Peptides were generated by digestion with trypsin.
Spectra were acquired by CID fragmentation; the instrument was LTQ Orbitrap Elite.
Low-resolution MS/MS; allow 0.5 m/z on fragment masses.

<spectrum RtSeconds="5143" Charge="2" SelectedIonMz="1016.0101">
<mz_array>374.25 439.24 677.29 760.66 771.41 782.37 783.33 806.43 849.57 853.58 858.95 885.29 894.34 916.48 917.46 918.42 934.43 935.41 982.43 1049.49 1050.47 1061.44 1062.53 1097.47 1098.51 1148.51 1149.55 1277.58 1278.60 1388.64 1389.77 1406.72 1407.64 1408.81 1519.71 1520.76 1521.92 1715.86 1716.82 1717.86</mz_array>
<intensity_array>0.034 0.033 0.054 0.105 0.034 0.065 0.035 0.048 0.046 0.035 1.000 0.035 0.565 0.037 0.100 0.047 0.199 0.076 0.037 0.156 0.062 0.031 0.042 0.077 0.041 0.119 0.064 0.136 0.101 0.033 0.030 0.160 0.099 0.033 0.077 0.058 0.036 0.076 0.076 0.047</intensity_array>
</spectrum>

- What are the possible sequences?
  MIAPVLEEVDQEMGDKVK
How sure: 0.99

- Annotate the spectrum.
  y16++	894.34
y8	934.43
y12	1406.72
y9	1049.49
y11	1277.58
y10	1148.51
y13++	760.66
y11 13C	1278.60
y8-NH3	917.46
y12 13C	1407.64
b10	1097.47
y13	1519.71
y15	1715.86
y15 13C	1716.82
y8 13C	935.41
y10 13C	1149.55
y9 13C	1050.47
y13 13C	1520.76
y6	677.29
y7	806.43
y8-NH3 13C	918.42
y15-H2O++	849.57
b10 13C	1098.51
b9	982.43
y8-H2O	916.48
y3	374.25
y12-H2O	1388.64
y12-H2O 13C	1389.77

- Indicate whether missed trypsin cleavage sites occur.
  n = 1; after K16.